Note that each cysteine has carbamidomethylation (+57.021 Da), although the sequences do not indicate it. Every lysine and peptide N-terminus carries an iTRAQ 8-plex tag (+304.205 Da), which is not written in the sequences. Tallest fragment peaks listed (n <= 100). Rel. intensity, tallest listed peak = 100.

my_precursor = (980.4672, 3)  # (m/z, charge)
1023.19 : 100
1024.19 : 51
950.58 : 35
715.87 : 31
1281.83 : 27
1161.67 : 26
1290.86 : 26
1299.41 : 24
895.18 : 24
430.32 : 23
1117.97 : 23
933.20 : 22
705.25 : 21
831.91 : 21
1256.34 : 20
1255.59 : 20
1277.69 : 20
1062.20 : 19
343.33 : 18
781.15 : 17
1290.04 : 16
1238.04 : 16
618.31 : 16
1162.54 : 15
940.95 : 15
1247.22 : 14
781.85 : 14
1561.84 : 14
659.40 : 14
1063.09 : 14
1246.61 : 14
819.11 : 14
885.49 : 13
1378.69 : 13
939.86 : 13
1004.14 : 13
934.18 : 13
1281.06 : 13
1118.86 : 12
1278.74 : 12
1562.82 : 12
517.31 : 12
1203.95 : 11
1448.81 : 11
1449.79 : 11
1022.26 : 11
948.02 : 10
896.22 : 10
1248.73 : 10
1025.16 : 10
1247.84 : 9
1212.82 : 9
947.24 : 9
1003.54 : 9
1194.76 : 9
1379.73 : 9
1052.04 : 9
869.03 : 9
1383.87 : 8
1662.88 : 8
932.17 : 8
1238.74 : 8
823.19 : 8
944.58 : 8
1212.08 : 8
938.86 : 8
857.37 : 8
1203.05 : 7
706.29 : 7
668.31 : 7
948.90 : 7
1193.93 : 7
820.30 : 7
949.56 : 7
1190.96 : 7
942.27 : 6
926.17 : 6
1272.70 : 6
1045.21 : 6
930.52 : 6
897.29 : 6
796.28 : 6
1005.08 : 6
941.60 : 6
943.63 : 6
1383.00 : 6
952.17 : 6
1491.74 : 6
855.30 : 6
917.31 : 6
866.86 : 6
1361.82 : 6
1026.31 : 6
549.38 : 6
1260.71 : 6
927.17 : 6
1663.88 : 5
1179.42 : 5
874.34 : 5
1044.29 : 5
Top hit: EDSCVQPQSLLTSQENNSTSSPAR (prob. 99%)
Formula: C111[13C]7H195N36[15N]O48S
Precursor error: -2.8 ppm
Cleavages seen: 15 of 23
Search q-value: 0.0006
Precursor neutral mass: 2938.380 Da
Residues the ladder does not order: E1-D2, S3-C4, Q6-L10, S13-Q14, P22-A23
Assigned peaks: y3 = 343.33, y4 = 430.32, y5 = 517.31, y6 = 618.31, y7 = 705.25, y8 = 819.11, y9 = 933.20, y10 = 1062.20, y13 = 1378.69, y14 = 1491.74, b2 = 549.38, b4 = 796.28, b5 = 895.18, b11 = 1561.84, b12 = 1662.88, b12²⁺ = 831.91, b14²⁺ = 939.86, b15²⁺ = 1004.14, b17²⁺ = 1117.97, b18²⁺ = 1161.67, b19²⁺ = 1212.08, b20²⁺ = 1255.59, b21²⁺ = 1299.41, b23²⁺ = 1383.00, y10-H2O = 1044.29, b14-H2O²⁺ = 930.52, b16-H2O²⁺ = 1052.04, b19-H2O²⁺ = 1203.05, b20-H2O²⁺ = 1246.61, b21-H2O²⁺ = 1290.04, y19²⁺ or b6 = 1023.19, y7 isotope = 706.29, y8 isotope = 820.30, b5 isotope = 896.22, y9 isotope = 934.18, y10 isotope = 1063.09, y13 isotope = 1379.73, b11 isotope = 1562.82, b12 isotope = 1663.88

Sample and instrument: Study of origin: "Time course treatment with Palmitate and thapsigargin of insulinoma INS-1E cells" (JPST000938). The sample material stems from Rattus rattus. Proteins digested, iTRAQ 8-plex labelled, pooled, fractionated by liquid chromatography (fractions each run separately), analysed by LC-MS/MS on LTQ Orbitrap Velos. Proteolysis was carried out with trypsin. How were the spectra acquired? On LTQ Orbitrap Velos, using CID. Fragments were measured at unit resolution, so match them within 0.5 m/z.